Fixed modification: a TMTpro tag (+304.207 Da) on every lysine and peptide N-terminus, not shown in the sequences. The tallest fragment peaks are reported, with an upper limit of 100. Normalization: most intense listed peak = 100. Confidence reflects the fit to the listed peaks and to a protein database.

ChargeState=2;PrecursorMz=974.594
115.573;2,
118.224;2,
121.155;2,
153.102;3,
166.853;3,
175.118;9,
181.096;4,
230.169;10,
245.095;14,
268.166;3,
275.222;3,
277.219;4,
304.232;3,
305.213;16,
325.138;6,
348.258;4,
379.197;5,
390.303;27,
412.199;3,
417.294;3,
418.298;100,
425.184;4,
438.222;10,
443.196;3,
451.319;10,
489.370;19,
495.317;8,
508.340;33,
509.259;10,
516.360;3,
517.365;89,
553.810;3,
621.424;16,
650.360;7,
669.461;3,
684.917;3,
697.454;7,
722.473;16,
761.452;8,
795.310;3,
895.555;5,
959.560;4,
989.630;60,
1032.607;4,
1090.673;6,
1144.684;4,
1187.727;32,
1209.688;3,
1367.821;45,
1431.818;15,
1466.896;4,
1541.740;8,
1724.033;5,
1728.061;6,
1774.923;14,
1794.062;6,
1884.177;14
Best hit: LVPM(ox)PTPGLTLGK
ID confidence: moderate, 80%
Not ruled out: LVP(ox)MPTPGLTLGK - very low, 15%
The site of the modification is ambiguous.
Taxon: Mus musculus
Observed mass: 1947.173 Da
Peaks accounted for for the first candidate: 418.298 -> b1 | 517.365 -> b2 | 989.630 -> y7 | 1367.821 -> y11-64 | 508.340 -> y2 | 1187.727 -> y9 | 390.303 -> a1 | 489.370 -> a2 | 722.473 -> y4 | 305.213 -> intact tag | 621.424 -> y3 | 1431.818 -> y11 | 245.095 -> internal PM(ox) | 451.319 -> y1 | 495.317 -> y7^2 | 761.452 -> b4 | 697.454 -> b4-64 | 1090.673 -> y8 | 895.555 -> b6-64 | 959.560 -> b6 | 443.196 -> internal PM(ox)PT | 268.166 -> internal PGL

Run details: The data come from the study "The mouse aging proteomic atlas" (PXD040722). organism=Mus musculus. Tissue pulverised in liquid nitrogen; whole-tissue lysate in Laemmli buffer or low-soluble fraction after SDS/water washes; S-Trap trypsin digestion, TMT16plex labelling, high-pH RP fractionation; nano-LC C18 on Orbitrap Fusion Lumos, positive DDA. Recorded for this sample: strain: C57BL/6J; genotype: wild type; mixed in run: ages 6, 15, 24 and 30 months. Protein digestion was performed with trypsin. Run on Orbitrap Fusion Lumos.